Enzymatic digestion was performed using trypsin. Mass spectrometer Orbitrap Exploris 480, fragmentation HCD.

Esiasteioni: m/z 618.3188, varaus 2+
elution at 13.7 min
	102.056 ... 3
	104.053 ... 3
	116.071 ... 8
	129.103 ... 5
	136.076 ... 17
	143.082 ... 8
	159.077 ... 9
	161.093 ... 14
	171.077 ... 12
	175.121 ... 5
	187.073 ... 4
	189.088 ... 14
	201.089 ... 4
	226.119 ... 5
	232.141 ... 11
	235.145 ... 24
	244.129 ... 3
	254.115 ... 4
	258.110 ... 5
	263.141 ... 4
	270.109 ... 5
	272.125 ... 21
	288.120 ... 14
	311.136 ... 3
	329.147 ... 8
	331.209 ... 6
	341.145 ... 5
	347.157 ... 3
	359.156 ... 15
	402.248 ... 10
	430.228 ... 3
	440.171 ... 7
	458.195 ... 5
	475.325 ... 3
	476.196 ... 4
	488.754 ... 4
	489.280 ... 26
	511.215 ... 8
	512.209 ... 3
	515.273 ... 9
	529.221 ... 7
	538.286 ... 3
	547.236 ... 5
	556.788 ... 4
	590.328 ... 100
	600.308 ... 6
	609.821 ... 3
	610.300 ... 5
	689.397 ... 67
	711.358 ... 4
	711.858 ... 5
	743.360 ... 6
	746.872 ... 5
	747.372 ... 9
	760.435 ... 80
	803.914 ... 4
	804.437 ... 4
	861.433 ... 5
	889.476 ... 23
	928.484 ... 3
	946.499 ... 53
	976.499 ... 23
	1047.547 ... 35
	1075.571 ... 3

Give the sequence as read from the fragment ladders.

With m/z 618.3188 and charge 2+, the precursor has a neutral mass of 1234.623 Da.

Starting from water plus a proton (19.018), the y series reads from the C-terminus:
y1 175.121: +156.103 = R
y2 232.141: +57.020 = G
y3 331.209: +99.068 = V
y4 402.248: +71.039 = A
y5 489.280: +87.032 = S
y6 590.328: +101.048 = T
y7 689.397: +99.069 = V
y8 760.435: +71.038 = A
y9 889.476: +129.041 = E
y10 946.499: +57.023 = G
y11 1047.547: +101.048 = T
From the last y ion to the whole peptide (MH+): 188.08 = maybe S + T; order not shown

Reading from the N-terminal end, the b series starts at a proton (1.007):
b2 189.088: +188.081 = maybe G + M, or S + T; order not shown
b4 347.157: +158.069 = maybe A + S, or G + T; order not shown
b5 476.196: +129.039 = E
b6 547.236: +71.040 = A

Putting the steps together: [188.081]TGEAVTSAVGR. This is not a full sequence.

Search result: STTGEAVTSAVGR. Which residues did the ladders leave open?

188.081: ST, 188.080 by calculation
Whole peptide: calculated 1234.615 Da, measured 1234.623.

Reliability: 99%
Identified fragments: 102.056 (immonium E), 159.077 (int. TG), 161.093 (a2), 171.077 (b2-H2O), 175.121 (y1), 187.073 (int. GE), 189.088 (b2), 201.089 (int. EA), 232.141 (y2), 258.110 (int. GEA), 270.109 (int. TGE-H2O), 272.125 (b3-H2O), 288.120 (int. TGE), 329.147 (b4-H2O), 331.209 (y3), 347.157 (b4), 359.156 (int. TGEA), 402.248 (y4), 458.195 (b5-H2O), 476.196 (b5), 489.280 (y5), 515.273 (y11-H2O^2+), 547.236 (b6), 590.328 (y6), 689.397 (y7), 760.435 (y8), 889.476 (y9), 928.484 (y10-H2O), 946.499 (y10), 1047.547 (y11)